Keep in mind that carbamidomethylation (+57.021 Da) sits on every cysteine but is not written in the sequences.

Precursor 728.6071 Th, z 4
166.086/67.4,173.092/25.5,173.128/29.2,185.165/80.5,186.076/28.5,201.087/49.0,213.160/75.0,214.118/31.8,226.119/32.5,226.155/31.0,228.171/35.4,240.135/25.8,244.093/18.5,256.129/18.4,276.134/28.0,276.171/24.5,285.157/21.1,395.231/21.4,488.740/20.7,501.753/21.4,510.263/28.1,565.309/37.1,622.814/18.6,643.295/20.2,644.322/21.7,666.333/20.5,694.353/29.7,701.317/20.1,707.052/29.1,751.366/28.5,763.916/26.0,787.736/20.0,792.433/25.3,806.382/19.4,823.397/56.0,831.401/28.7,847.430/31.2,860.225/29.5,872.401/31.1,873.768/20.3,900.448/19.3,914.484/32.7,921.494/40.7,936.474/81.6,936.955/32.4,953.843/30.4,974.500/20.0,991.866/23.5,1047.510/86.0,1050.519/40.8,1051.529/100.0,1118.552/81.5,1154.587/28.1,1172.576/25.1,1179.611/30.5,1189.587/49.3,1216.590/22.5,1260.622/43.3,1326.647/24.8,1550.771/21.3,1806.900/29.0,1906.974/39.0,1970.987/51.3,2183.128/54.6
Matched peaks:
1047.510 → b9
1118.552 → b10
166.086 → y1
1189.587 → b11
1260.622 → b12
214.118 → internal AAA
847.430 → b7
276.134 → y2-H2O
276.171 → b2
285.157 → internal AAAA
488.740 → b8++
666.333 → b13++
Top candidate: FKNKEEAEAAAAAAQKEQKSETAADQF
Reliability: 0.90
Molecular formula: C124H195N35O46; Cleavages seen: 9 of 26; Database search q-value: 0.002; Protein's organism: Caenorhabditis elegans; Residues whose order the peaks leave open: F1-K2, N3-A7, A14-Q26

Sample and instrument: The sample comes from Caenorhabditis elegans. Conditions of this sample: strain: syp-4::ha(ie29); gfp::cosa-1(meIs8); genotype: HA-tagged SYP-4, GFP-tagged COSA-1; material: meiotic nuclei from germline; time: young adult (48 hours after L1); medium: peptone-enriched nematode growth medium with E. coli OP50; treatment: bait: anti-HA antibody (SYP-4::HA); extract: anti-HA immunoprecipitation, in-gel digestion. Enzymatic digestion was performed using chymotrypsin.